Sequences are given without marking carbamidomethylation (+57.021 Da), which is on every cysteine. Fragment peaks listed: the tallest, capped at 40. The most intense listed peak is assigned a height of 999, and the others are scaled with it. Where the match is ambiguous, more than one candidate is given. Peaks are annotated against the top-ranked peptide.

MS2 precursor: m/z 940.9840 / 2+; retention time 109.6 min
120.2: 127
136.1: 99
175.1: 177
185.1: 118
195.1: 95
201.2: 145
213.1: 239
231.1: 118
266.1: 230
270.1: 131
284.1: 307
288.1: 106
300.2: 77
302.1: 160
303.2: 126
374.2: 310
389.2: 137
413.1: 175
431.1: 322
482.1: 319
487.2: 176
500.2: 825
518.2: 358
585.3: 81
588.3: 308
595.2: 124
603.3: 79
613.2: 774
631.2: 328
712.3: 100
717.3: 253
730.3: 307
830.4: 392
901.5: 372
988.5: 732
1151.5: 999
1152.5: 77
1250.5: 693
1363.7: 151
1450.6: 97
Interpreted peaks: 175.1 = y1 | 374.2 = y3 | 487.2 = y4 | 588.3 = y5 | 717.3 = y6 | 830.4 = y7 | 901.5 = y8 | 988.5 = y9 | 1151.5 = y10 | 1250.5 = y11 | 1363.7 = y12 | 1450.6 = y13 | 231.1 = b2 | 302.1 = b3 | 431.1 = b4 | 518.2 = b5 | 631.2 = b6 | 730.3 = b7 | 213.1 = b2-H2O | 284.1 = b3-H2O | 413.1 = b4-H2O | 500.2 = b5-H2O | 613.2 = b6-H2O | 712.3 = b7-H2O | 603.3 = a6 | 136.1 = immonium Y | 1152.5 = y10 isotope
Suggested sequence: (+42.01)-STAESIVYSALETLAQR
Assignment confidence: leaning
Competing matches: -
Neutral mass: 1879.953 Da

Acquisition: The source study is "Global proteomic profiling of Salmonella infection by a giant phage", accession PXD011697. This sample is of Salmonella phage SPN3US origin. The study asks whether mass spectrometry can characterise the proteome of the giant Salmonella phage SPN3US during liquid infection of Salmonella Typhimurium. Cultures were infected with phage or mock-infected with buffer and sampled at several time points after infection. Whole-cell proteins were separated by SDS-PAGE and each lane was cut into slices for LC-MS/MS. Recorded for this sample: material: cells; medium: M9CA medium with glucose. Digested with trypsin. Data acquired on Orbitrap Fusion Lumos. Fragment m/z values are accurate only to about 0.5.